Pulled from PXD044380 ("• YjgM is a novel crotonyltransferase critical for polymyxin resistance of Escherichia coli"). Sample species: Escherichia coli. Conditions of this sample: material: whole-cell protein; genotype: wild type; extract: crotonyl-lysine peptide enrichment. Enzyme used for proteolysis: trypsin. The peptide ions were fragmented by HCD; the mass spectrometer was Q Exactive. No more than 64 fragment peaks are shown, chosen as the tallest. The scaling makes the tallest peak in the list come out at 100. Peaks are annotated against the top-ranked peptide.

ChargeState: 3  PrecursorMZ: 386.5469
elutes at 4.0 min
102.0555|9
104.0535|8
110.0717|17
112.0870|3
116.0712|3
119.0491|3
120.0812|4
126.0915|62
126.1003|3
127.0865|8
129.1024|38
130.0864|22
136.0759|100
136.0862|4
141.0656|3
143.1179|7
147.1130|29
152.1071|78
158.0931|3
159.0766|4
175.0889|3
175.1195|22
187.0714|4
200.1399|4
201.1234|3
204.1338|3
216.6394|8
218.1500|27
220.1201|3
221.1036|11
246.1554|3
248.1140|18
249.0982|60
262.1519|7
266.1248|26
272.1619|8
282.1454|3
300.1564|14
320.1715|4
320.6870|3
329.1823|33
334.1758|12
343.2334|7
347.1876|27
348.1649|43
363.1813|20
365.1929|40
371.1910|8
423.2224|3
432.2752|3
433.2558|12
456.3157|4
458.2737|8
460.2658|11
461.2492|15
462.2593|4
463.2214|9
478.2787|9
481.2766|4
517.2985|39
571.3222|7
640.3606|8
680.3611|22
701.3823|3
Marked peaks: imm. E (102.0555), imm. H (110.0717), imm. K(ac)-NH3 (126.0915), y1-H2O (129.1024), y1-NH3 (130.0864), imm. Y (136.0759), imm. K(ac) (143.1179), y1 (147.1130), y2-H2O (200.1399), y2-NH3 (201.1234), y2 (218.1500), b2-H2O (248.1140), b2-NH3 (249.0982), b2 (266.1248), internal K[Acetyl]E-CO (272.1619), internal K[Acetyl]E-H2O (282.1454), internal K[Acetyl]E (300.1564), y3-H2O (329.1823), internal YK[Acetyl] (334.1758), b3-NH3 (348.1649), b3 (365.1929), internal K[Acetyl]EA (371.1910), b4-H2O (460.2658), b4-NH3 (461.2492), internal YK[Acetyl]E (463.2214), b4 (478.2787), y4 (517.2985), y5 (680.3611)
Possible sequences:
#1 QHVIYK[Acetyl]EAK: 0.90
Modified residues: acetylation on K6
Chemical formula: C53H84N14O15
Matched intensity: 69%
Cleavages seen: 6 of 8
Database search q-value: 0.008
Protein: Large ribosomal subunit protein bL33 (rpmG, P0A7P1)
Residues: 45-53
Organism: Escherichia coli
Measured neutral mass: 1156.619 Da
Order taken from the database: Q1-H2, K6-E7